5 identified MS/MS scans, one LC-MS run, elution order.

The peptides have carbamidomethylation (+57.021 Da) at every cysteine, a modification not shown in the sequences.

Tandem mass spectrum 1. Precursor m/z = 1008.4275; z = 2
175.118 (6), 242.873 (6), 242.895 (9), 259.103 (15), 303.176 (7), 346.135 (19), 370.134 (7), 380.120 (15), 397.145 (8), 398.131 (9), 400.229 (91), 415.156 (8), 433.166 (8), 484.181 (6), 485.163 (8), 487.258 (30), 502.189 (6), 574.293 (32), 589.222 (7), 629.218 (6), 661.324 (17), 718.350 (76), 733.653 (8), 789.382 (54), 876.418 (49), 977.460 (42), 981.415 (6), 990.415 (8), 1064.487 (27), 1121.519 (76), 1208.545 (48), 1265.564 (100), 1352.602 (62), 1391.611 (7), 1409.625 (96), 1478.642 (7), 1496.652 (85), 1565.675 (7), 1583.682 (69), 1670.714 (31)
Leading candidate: SGNSSSSGSGSGSTSAGSSSPGAR (confidence 99%)
Explained intensity: 92%; Neutral mass: 2014.840 Da
Explained peaks:
175.118,y1
259.103,b3
303.176,y3
346.135,b4
400.229,y4
415.156,b5-H2O
433.166,b5
487.258,y5
502.189,b6-H2O
574.293,y6
589.222,b7-H2O
661.324,y7
718.350,y8
789.382,y9
876.418,y10
977.460,y11
1064.487,y12
1121.519,y13
1208.545,y14
1265.564,y15
1352.602,y16
1391.611,y17-H2O
1409.625,y17
1478.642,y18-H2O
1496.652,y18
1565.675,y19-H2O
1583.682,y19
1670.714,y20

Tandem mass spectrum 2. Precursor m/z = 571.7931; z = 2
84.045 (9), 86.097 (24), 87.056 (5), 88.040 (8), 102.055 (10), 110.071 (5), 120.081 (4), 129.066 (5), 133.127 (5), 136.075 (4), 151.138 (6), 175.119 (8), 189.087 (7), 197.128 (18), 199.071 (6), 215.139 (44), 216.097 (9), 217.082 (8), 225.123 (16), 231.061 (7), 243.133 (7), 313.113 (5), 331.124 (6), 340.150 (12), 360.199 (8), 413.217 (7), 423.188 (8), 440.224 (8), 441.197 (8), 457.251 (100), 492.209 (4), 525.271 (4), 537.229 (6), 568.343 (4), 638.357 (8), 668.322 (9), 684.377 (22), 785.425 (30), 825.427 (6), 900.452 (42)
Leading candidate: ELDTNLPANR (confidence 99%)
Explained intensity: 80%; Neutral mass: 1141.572 Da
Explained peaks:
84.045,Imm-E-H2O
86.097,Imm-L/I
87.056,Imm-N
88.040,Imm-D
102.055,a1
175.119,y1
189.087,internal DT-CO
199.071,internal DT-H2O
215.139,a2
216.097,internal TN
217.082,internal DT
225.123,b2-H2O
243.133,b2
313.113,internal DTN-H2O
331.124,internal DTN
340.150,b3-H2O
360.199,y3
440.224,y4-NH3
441.197,b4-H2O
457.251,y4
668.322,b6-H2O
684.377,y6
785.425,y7
900.452,y8

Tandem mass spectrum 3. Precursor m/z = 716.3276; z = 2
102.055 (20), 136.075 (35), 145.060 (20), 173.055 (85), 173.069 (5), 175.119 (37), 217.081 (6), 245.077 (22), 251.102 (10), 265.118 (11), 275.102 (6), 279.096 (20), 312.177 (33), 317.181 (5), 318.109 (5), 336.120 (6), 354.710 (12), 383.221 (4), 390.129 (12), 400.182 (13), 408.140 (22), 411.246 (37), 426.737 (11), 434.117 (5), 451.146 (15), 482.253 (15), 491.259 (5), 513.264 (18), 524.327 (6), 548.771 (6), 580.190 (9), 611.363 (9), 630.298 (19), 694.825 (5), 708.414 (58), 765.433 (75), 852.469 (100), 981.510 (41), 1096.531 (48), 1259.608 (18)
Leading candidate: [+43.0058]-EYDESGPSIVHR (confidence 99%)
Explained intensity: 92%; Neutral mass: 1430.641 Da
Explained peaks:
102.055,Imm-E
136.075,Imm-Y
145.060,a1
173.055,b1
175.119,y1
217.081,internal ES
245.077,internal DE
251.102,internal YD-CO
279.096,internal YD
312.177,y2
318.109,b2-H2O
336.120,b2
354.710,y6^2+
383.221,y7^2+
390.129,internal YDE-H2O
408.140,internal YDE
411.246,y3
426.737,y8^2+
451.146,b3
482.253,y9-H2O^2+
491.259,y9^2+
524.327,y4
548.771,y10^2+
580.190,b4
611.363,y5
630.298,y11^2+
708.414,y6
765.433,y7
852.469,y8
981.510,y9
1096.531,y10
1259.608,y11

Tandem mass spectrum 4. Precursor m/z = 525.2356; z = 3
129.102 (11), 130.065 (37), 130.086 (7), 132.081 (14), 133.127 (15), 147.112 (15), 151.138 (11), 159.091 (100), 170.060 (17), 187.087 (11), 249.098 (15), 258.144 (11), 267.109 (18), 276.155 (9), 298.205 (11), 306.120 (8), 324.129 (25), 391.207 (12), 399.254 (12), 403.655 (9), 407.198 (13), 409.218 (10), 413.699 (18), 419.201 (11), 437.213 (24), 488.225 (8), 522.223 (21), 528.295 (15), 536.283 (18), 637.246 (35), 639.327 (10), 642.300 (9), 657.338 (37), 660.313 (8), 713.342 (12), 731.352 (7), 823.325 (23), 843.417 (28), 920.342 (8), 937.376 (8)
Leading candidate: EHGIVTNWDDMEK (confidence 99%)
Explained intensity: 58%; Neutral mass: 1572.685 Da
Explained peaks:
129.102,y1-H2O
130.086,y1-NH3
147.112,y1
159.091,Imm-W
249.098,b2-H2O
258.144,y2-H2O
267.109,b2
276.155,y2
306.120,b3-H2O
324.129,b3
403.655,y6-NH3^2+
407.198,y3
409.218,a4
419.201,b4-H2O
437.213,b4
522.223,y4
536.283,b5
637.246,y5
823.325,y6
920.342,y7-NH3
937.376,y7

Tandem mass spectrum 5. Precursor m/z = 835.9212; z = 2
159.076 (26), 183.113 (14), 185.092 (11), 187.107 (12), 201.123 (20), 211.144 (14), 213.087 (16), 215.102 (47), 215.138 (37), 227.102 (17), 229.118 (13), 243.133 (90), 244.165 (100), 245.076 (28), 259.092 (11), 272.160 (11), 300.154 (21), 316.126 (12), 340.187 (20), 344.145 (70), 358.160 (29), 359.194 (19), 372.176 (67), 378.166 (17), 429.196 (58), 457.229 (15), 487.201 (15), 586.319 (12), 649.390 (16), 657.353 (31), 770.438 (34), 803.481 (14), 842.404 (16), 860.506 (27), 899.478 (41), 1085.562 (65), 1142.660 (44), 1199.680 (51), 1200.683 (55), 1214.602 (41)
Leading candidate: VDELEWEIAQVDPK (confidence 90%)
Explained intensity: 47%; Neutral mass: 1669.828 Da
Explained peaks:
187.107,a2
215.102,b2
244.165,y2
344.145,b3
358.160,internal DEL
359.194,y3
372.176,internal ELE
457.229,b4
487.201,internal DELE
586.319,y5
657.353,y6
770.438,y7
899.478,y8
1085.562,y9
1214.602,y10

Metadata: The sample under study is from Homo sapiens. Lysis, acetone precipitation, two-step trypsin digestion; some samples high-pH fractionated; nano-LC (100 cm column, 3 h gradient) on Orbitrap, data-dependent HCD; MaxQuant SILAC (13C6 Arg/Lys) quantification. Experimental condition: strain: HCA2-hTert; material: primary fibroblasts; genotype: wild type; treatment: heavy SILAC labeling (13C6 Arg, 13C6 Lys); time: 4 days of labeling; medium: SILAC MEM with 15% dialyzed FBS; setting: confluent quiescent culture; fraction: 2. Precursor fragmentation: HCD.